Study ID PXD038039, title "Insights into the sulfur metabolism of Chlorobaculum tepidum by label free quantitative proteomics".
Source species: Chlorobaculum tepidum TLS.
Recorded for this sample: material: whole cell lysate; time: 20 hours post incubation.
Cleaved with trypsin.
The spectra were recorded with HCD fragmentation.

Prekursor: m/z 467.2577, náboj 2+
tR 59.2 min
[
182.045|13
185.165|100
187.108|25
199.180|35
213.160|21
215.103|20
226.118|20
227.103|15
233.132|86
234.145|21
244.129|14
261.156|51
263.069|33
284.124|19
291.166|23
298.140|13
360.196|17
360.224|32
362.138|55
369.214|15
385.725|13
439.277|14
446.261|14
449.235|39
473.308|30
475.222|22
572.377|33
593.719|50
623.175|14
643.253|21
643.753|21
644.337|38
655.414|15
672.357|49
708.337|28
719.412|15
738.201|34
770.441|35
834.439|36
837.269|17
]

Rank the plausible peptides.
VDM[Oxidation]VLVNK (high, 99%)

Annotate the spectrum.
a(2) = 187.108; b(2) = 215.103; y(2)-NH3 = 244.129; y(2) = 261.156; b(3)-CH4SO = 298.140; int M[Oxidation]VL = 360.196; y(3) = 360.224; b(3) = 362.138; y(4) = 473.308; int DM[Oxidation]VL = 475.222; y(5) = 572.377; y(6)-CH4SO = 655.414; y(6) = 719.412; y(7)-CH4SO = 770.441; y(7) = 834.439

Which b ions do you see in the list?
b2 and b3.

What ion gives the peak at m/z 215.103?
The signal at m/z 215.103 corresponds to b(2), namely the first 2 residues (VD), charge 1+.